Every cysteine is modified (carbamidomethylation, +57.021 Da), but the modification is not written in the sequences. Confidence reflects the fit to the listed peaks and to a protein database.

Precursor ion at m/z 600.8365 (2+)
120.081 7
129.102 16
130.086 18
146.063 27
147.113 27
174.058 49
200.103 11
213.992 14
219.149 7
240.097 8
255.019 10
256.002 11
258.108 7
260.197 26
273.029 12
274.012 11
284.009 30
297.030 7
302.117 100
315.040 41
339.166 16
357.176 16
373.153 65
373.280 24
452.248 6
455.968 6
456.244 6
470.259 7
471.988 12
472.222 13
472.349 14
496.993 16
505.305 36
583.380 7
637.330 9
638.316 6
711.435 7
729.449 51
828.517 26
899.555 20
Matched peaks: y1 = 147.113; y2 = 260.197; y3 = 373.280; y4 = 472.349; y6 = 729.449; y7 = 828.517; y8 = 899.555; b1 = 174.058; b2 = 302.117; b3 = 373.153; b4 = 472.222; y1-H2O = 129.102; y1-NH3 = 130.086; y5-NH3 = 583.380; y6-H2O = 711.435; y9-H2O++ = 505.305; a1 = 146.063; internal QA = 200.103; internal EQ-H2O = 240.097; internal EQ = 258.108; internal VEQ-H2O = 339.166; internal VEQ = 357.176; internal VEQV = 456.244; internal EQVI = 470.259
Possible sequences:
* [+42.0106]-MQAVEQVILK - 0.99
Modified residues: acetylation on the N-terminus | Molecular formula: C53H93N13O16S | Calculated mass: 1199.6584 Da | Cleavages seen: 8 of 9 | Protein: Protein MIS12 homolog (MIS12, Q9H081) | Residues: 36-45 | Species: Homo sapiens | Observed mass: 1199.658 Da | Order not shown by the fragments: E5-Q6

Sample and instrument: The material is from Homo sapiens. Ions fragmented via HCD.